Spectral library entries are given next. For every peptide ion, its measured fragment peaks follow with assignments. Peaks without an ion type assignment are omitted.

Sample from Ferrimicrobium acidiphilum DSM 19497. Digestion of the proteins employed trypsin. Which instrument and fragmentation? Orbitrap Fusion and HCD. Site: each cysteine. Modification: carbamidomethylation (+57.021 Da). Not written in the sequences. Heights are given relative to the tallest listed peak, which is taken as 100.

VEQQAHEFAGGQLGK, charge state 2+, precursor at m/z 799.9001
productMz:204.135 | relInt:44 | label:y2
productMz:677.343 | relInt:55 | label:y13-NH3++
productMz:685.845 | relInt:50 | label:y13++
productMz:777.428 | relInt:52 | label:y8
productMz:791.393 | relInt:100 | label:precursor-NH3++
productMz:906.477 | relInt:47 | label:y9
productMz:1043.517 | relInt:65 | label:y10
productMz:1114.572 | relInt:60 | label:y11
productMz:1282.568 | relInt:40 | label:b12
ID confidence: 0.99